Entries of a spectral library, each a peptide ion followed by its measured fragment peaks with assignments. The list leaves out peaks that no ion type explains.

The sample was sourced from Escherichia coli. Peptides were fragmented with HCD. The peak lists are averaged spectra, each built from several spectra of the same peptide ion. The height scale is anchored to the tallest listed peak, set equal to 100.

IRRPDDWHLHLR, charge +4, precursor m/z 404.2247
112.09 | 4% <imm. R-NH3>
158.09 | 6% <y(1)-NH3>
159.09 | 13% <imm. W>
175.12 | 55% <y(1)>
213.13 | 58% <y(3)++>
213.63 | 9% <y(3)++ iso1>
213.65 | 6% <b(3)++>
253.17 | 6% <b(2)-NH3>
269.68 | 23% <y(4)++>
271.18 | 9% <y(2)-NH3>
288.20 | 52% <y(2)>
296.15 | 9% <int(WH-CO)>
311.18 | 4% <b(5)-NH3++>
319.69 | 34% <b(5)++>
324.15 | 9% <int(WH)>
338.21 | 15% <y(5)++>
359.52 | 8% <b(8)+++>
364.23 | 2% <int(LHL)>
368.69 | 5% <b(6)-NH3++>
377.20 | 97% <b(6)++>
399.97 | 7% <parent-NH3++++>
400.22 | 5% <parent-NH3++++ iso1>
408.24 | 10% <y(3)-NH3>
409.27 | 4% <b(3)-NH3>
422.73 | 10% <y(6)-NH3++>
425.26 | 100% <y(3)>
431.25 | 13% <y(6)++>
437.22 | 4% <int(WHL)>
470.24 | 14% <b(7)++>
488.76 | 3% <y(7)++>
521.32 | 3% <y(4)-NH3>
530.26 | 6% <b(8)-NH3++>
538.35 | 47% <y(4)>
538.77 | 72% <b(8)++>
546.27 | 2% <y(8)++>
595.31 | 13% <b(9)++>
621.35 | 4% <b(5)-NH3>
638.37 | 4% <b(5)>
675.41 | 8% <y(5)>
736.37 | 10% <b(6)-NH3>
753.40 | 7% <b(6)>
922.45 | 5% <b(7)-NH3>
939.48 | 3% <b(7)>
Reliability: confident, 99%